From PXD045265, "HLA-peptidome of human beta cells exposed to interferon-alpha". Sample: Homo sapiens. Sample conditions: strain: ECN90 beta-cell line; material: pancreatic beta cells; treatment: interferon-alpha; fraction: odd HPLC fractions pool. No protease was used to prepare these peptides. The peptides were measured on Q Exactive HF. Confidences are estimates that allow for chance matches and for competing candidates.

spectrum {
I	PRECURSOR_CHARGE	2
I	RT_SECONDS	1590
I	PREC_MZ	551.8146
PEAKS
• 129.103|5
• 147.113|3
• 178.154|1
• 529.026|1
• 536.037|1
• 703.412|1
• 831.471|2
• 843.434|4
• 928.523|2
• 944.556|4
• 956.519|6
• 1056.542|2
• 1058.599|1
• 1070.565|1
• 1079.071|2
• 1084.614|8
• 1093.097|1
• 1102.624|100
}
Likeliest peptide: GTIQREGTLK
Reliability: strong
Not ruled out: -
PTMs: none | Formula: C46H83N15O16 | Theoretical neutral mass: 1101.6142 Da | Precursor error: +0.4 ppm | Share of listed intensity explained: 87% | Cleavages seen: 5 of 9 | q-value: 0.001 | From protein: ATP-binding cassette sub-family C member 8 (ABCC8, Q09428) | Species: Homo sapiens
What each peak is:
129.10 → y1-H2O
147.11 → y1
703.41 → y6
831.47 → y7
843.43 → b8
928.52 → a9
944.56 → y8
956.52 → b9
1102.62 → p